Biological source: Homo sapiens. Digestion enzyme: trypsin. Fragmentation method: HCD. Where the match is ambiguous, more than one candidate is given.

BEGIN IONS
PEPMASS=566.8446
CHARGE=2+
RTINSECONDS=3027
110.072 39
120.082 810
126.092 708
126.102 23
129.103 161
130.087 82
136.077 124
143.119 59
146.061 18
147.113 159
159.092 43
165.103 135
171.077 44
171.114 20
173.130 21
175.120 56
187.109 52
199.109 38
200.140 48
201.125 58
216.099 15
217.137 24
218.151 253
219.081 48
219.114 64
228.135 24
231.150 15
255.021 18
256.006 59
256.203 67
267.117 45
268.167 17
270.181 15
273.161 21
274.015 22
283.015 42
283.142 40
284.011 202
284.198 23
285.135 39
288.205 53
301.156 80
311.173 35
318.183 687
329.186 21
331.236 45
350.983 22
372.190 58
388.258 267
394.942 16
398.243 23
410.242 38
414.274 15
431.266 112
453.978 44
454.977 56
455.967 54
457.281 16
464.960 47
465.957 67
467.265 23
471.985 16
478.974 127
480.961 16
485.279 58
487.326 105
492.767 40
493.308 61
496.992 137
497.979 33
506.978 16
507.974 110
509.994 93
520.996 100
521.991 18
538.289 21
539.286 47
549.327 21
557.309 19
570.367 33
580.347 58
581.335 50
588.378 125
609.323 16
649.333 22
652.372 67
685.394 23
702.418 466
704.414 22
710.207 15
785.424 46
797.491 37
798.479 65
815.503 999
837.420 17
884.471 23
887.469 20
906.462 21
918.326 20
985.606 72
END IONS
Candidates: {"FK[+42.0106]LNTVGIAK": "55%", "[+42.0106]-FKLNTVGIAK": "45%"}
The site of the modification is ambiguous.
Species: Homo sapiens | Precursor neutral mass: 1131.675 Da
Labelled peaks for the first candidate: 120.082 (immonium F) | 126.092 (immonium K(ac)-17) | 129.103 (y(1)-18) | 130.087 (y(1)-17) | 143.119 (immonium K(ac)) | 147.113 (y(1)) | 171.114 (GI internal) | 200.140 (y(2)-18) | 201.125 (y(2)-17) | 216.099 (NT internal) | 218.151 (y(2)) | 228.135 (LN internal) | 256.203 (K[+42.0106]L-28 internal) | 270.181 (VGI internal) | 284.198 (K[+42.0106]L internal) | 301.156 (b(2)-17) | 311.173 (LNT-18 internal) | 318.183 (b(2)) | 329.186 (LNT internal) | 331.236 (y(3)) | 372.190 (NTVG internal) | 388.258 (y(4)) | 398.243 (K[+42.0106]LN internal) | 431.266 (b(3)) | 485.279 (b(9)-17^2+) | 487.326 (y(5)) | 493.308 (y(9)^2+) | 570.367 (y(6)-18) | 588.378 (y(6)) | 685.394 (y(7)-17) | 702.418 (y(7)) | 785.424 (b(7)-17) | 797.491 (y(8)-18) | 798.479 (y(8)-17) | 815.503 (y(8)) | 985.606 (y(9))